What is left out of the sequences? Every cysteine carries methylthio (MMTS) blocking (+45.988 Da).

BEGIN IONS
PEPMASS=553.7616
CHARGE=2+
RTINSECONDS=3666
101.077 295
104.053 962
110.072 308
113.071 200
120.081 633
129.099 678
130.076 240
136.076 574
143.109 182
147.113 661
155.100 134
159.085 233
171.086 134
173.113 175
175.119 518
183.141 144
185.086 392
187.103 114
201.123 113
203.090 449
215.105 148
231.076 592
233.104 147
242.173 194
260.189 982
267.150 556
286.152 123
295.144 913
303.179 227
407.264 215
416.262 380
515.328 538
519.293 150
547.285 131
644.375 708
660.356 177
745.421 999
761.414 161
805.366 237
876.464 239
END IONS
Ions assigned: 104.053 Imm-M | 175.119 y1 | 286.152 y2-NH3 | 303.179 y2 | 416.262 y3 | 515.328 y4 | 644.375 y5 | 745.421 y6 | 876.464 y7
Best hit: DDMTEVIQR - 0.99
PTMs: none
Elemental formula: C44H75N13O18S
Precursor mass error: +1.1 ppm
Matched intensity: 31%
Backbone bonds with an ion: 7 of 8
Organism: Gallus gallus
Residues the ladder does not order: none

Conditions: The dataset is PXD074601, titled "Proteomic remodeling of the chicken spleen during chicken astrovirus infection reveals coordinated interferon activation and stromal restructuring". The biological material was derived from Gallus gallus. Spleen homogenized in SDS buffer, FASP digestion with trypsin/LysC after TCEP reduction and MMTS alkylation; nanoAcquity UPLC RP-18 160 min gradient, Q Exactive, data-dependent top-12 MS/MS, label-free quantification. Proteolytic enzyme: trypsin. The mass spectrometer was Q Exactive.